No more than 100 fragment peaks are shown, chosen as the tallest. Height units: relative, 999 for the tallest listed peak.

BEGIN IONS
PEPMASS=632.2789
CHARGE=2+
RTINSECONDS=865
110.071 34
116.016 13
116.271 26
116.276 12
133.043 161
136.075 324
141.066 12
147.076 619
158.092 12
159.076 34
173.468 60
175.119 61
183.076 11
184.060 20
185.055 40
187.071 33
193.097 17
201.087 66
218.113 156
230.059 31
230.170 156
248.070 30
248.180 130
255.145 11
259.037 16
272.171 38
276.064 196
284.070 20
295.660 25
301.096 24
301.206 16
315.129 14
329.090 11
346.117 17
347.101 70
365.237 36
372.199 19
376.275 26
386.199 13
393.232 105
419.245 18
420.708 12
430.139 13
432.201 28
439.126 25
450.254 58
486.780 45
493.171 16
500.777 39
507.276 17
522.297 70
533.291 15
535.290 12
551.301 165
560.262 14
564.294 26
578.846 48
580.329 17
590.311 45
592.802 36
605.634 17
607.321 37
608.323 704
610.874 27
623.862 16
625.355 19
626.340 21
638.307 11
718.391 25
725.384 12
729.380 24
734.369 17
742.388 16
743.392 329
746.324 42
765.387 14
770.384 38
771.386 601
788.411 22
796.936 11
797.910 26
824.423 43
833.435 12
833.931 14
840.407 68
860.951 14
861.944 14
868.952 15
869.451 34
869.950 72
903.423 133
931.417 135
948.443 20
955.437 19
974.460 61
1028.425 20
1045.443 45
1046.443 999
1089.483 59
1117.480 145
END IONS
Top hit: (tmt)-YGTGYC(cam)DAQ
Reliability: 0.99
Chemical formula: C51[13C]4H79N12[15N]O19S; Monoisotopic mass: 1262.5440 Da; Mass error: -0.6 ppm; Share of listed intensity explained: 74%; Bond coverage: 8 of 8; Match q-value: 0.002; Peptide ends: one end was not made by the enzyme
Ions assigned:
147.076 → y1 +Q
218.113 → y2 +A
493.171 → y4 +C(cam)D
393.232 → b1 +(tmt)-Y
450.254 → b2 +G
551.301 → b3 +T
608.323 → b4 +G
771.386 → b5 +Y
931.417 → b6 +C(cam)
1046.443 → b7 +D
1117.480 → b8 +A
201.087 → y2-17
315.129 → y3-18
533.291 → b3-18
590.311 → b4-18
1028.425 → b7-18
365.237 → a1
580.329 → a4
743.392 → a5
903.423 → a6
1089.483 → a8
141.066 → internal GT-18
159.076 → internal GT
187.071 → internal DA
248.070 → internal C(cam)D-28
276.064 → internal C(cam)D
347.101 → internal C(cam)DA
439.126 → internal YC(cam)D
133.043 → imm C(cam)
136.075 → imm Y
230.170 → cleaved tag

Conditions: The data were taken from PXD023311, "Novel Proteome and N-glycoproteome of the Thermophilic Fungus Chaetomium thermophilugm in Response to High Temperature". Origin (species): Thermochaetoides thermophila. The sample: strain: CGMCC 3.17990; material: mycelium; medium: CCM medium; time: 3 days growth; temperature: 30, 50 and 55 °C mixed in one TMT set; fraction: 5. Protein cleavage by trypsin. Spectra were recorded on Q Exactive Plus using HCD fragmentation.